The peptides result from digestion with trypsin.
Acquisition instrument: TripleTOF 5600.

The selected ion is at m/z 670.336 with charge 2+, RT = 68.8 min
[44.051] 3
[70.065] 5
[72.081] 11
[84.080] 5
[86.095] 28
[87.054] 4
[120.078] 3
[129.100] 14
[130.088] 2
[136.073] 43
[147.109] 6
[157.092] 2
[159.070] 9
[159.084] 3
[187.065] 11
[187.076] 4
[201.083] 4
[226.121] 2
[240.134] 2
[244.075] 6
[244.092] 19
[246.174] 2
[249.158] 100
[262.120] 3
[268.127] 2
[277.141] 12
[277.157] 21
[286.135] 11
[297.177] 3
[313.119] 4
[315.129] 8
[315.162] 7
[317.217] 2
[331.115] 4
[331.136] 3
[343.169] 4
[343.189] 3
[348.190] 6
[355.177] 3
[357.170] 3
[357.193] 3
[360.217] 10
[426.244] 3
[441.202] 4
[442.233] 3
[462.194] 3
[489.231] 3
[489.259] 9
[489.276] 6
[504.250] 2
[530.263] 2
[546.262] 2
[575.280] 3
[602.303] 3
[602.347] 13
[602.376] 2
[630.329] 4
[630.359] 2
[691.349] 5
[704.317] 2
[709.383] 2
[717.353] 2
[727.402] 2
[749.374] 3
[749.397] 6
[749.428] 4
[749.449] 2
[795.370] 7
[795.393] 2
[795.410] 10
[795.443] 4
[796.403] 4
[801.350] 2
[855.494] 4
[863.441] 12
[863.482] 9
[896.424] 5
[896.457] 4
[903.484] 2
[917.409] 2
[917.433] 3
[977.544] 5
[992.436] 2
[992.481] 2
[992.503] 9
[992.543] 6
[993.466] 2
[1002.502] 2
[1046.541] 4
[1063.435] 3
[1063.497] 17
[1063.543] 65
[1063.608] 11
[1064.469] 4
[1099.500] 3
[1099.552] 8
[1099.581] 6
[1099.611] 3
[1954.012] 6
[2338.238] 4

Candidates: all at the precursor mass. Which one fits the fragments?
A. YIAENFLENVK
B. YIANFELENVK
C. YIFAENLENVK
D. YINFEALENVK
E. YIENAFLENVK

Answer A: YIAENFLENVK. b and y ions that find a matching peak: 11 for A, 9 for B, 7 for C, 7 for D and 8 for E.

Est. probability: 0.99
Fragment annotation:
249.158,a2
1063.543,y9
136.073,imm. Y
86.095,imm. L/I
277.157,b2
244.092,internal-EN
129.100,y1-H2O
602.347,y5
72.081,imm. V
360.217,y3
489.259,y4
863.482,y7
992.503,y8
315.129,internal-AEN
147.109,y1
348.190,b3
84.080,imm. K-NH3
749.428,y6
87.054,imm. N
201.083,internal-AE
1046.541,y9-NH3
262.120,internal-NF
462.194,internal-AENF
120.078,imm. F
343.189,y3-NH3
357.170,internal-LEN
504.250,internal-ENFL
246.174,y2
130.088,y1-NH3